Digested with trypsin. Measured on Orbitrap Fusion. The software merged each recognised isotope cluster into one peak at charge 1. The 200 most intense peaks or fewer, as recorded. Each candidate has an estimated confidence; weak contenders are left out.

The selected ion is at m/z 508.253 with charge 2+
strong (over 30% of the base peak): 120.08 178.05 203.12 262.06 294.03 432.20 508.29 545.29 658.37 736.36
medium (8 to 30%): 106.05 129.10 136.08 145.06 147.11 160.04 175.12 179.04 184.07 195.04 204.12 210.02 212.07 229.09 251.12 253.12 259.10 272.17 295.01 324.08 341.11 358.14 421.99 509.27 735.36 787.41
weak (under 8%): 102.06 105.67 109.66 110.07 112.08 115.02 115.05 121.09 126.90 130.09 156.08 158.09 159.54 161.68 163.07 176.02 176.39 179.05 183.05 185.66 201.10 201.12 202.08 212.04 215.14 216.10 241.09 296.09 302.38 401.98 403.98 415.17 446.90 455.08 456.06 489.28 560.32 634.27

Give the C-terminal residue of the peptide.
R, that is, arginine.

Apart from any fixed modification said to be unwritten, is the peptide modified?
Yes. Mods: carbamidomethylation on C6.

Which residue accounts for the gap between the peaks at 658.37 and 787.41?
They sit 129.04 apart, and that matches glutamate (E) (residue mass 129.04).

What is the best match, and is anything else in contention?
  NNELIC[Carbamidomethyl]PR - 99%

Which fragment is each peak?
y1 = 175.12; y2 = 272.17; y3 = 432.20; y4 = 545.29; y5 = 658.37; y6 = 787.41; b2 = 229.09; b3 = 358.14; y1-17 = 158.09; b2-17 = 212.07; b3-17 = 341.11; a2 = 201.10; imm E = 102.06

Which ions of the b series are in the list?
b2 and b3.

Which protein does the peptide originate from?
Serine protease inhibitor Kazal-type 5 (SPINK5, Q9NQ38), residues 925 to 932.

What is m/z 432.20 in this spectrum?
At m/z 432.20: y3, corresponding to the last 3 residues (CPR), charge 1+.

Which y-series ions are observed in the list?
y1, y2, y3, y4, y5 and y6.